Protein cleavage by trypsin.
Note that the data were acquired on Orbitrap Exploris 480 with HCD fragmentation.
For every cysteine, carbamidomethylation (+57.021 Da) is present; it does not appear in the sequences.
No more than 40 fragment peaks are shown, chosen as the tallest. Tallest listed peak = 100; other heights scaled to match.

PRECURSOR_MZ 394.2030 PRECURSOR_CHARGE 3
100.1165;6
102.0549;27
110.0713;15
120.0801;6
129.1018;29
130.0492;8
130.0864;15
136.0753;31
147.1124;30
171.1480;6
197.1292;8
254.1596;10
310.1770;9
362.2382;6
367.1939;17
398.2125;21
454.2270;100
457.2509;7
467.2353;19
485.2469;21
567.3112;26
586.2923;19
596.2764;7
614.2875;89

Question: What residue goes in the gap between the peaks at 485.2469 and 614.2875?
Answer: They sit 129.0406 apart, and that matches glutamate (E) (residue mass 129.0426).

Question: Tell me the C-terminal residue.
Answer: Lysine (K).

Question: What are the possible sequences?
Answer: RPSGSEISGYK
ID confidence: 99%

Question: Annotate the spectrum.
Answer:
immonium E: 102.0549
y1-H2O: 129.1018
y1-NH3: 130.0864
immonium Y: 136.0753
y1: 147.1124
b2: 254.1596
y2: 310.1770
y3: 367.1939
b4: 398.2125
y4: 454.2270
a5: 457.2509
b5-H2O: 467.2353
b5: 485.2469
y5: 567.3112
a6: 586.2923
b6-H2O: 596.2764
b6: 614.2875

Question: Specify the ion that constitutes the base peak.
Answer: m/z 454.2270 = y4; the last 4 residues (SGYK), charge 1+.